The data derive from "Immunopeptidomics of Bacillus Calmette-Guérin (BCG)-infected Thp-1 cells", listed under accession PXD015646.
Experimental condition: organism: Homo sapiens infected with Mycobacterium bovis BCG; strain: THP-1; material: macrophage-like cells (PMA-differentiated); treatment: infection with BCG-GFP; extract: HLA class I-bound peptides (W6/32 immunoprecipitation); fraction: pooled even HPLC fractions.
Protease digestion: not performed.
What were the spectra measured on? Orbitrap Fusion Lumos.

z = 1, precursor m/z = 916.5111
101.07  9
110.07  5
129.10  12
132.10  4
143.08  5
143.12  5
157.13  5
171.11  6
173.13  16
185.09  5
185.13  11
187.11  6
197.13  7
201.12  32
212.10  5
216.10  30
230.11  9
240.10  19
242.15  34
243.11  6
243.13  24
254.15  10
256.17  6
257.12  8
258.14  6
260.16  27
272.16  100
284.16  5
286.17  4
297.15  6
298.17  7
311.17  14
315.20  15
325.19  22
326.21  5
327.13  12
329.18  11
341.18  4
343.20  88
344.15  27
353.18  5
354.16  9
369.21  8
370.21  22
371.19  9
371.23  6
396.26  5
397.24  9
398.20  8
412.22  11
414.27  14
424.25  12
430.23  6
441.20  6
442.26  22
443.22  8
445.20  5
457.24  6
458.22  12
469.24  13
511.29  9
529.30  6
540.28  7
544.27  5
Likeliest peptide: SLAAVSQQL 0.99
PTMs: none
Mass error: +1.4 ppm
Bond coverage: 7 of 8
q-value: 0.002
Order not shown by the fragments: S1-L2
Labelled peaks: 272.16 is b(3) | 343.20 is b(4) | 242.15 is y(2)-18 | 201.12 is b(2) | 216.10 is int SQ | 344.15 is int SQQ | 260.16 is y(2) | 370.21 is y(3)-18 | 325.19 is b(4)-18 | 442.26 is b(5) | 173.13 is a(2) | 315.20 is a(4) | 414.27 is a(5) | 458.22 is y(4)-17 | 424.25 is b(5)-18 | 329.18 is int AAVS | 185.13 is int LA | 511.29 is b(6)-18 | 101.07 is Imm-Q | 443.22 is int VSQQ | 257.12 is int QQ | 529.30 is b(6) | 258.14 is int AVS | 187.11 is int VS | 256.17 is int LAA | 457.24 is y(4)-18 | 171.11 is int AV | 143.08 is int AA | 143.12 is int AV-28 | 157.13 is int LA-28 | 132.10 is y(1)